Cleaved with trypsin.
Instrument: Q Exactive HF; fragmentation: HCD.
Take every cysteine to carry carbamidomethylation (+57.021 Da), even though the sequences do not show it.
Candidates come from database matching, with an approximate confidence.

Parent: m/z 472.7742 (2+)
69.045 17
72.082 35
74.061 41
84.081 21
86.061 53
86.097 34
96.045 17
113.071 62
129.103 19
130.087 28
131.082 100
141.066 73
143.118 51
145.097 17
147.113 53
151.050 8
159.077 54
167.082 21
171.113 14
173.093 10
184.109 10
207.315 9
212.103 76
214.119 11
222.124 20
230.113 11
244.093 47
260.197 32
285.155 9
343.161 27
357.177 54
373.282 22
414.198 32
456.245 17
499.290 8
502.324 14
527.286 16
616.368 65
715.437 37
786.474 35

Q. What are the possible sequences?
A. GTAVNELIK (prob. 99%)

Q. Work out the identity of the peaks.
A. imm(V) = 72.082, imm(T) = 74.061, imm(K-NH3) = 84.081, imm(L/I) = 86.097, y1-H2O = 129.103, y1-NH3 = 130.087, a2 = 131.082, b2-H2O = 141.066, internal AV-CO = 143.118, internal TA-CO = 145.097, y1 = 147.113, b2 = 159.077, internal AV = 171.113, internal TA = 173.093, b3-H2O = 212.103, internal VN = 214.119, b3 = 230.113, internal NE = 244.093, y2 = 260.197, internal AVN = 285.155, internal VNE = 343.161, internal NEL = 357.177, y3 = 373.282, internal AVNE = 414.198, internal VNEL = 456.245, y4 = 502.324, y5 = 616.368, y6 = 715.437, y7 = 786.474